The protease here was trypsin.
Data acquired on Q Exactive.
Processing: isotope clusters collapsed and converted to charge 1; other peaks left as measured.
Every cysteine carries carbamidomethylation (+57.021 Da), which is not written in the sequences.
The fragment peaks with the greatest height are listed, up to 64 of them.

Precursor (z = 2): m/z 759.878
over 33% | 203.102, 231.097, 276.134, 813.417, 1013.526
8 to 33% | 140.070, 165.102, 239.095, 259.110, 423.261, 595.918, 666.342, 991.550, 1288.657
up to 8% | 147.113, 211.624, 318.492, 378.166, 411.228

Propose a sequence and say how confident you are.
1) TEFQSLFENYLK (prob. 0.99)

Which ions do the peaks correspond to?
* 147.113 = y(1)
* 203.102 = a(2)
* 231.097 = b(2)
* 276.134 = internal FQ
* 378.166 = b(3)
* 423.261 = y(3)
* 666.342 = y(5)
* 813.417 = y(6)
* 1013.526 = y(8)
* 1288.657 = y(10)

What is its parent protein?
DNA polymerase V (CELE_K04C2.2, Q21210), residues 809 to 820.

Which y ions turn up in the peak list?
y1, y3, y5, y6, y8 and y10.

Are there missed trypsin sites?
No missed cleavages.

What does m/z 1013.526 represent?
m/z 1013.526 is assigned as y(8), that is, the last 8 residues (SLFENYLK), charge 1+.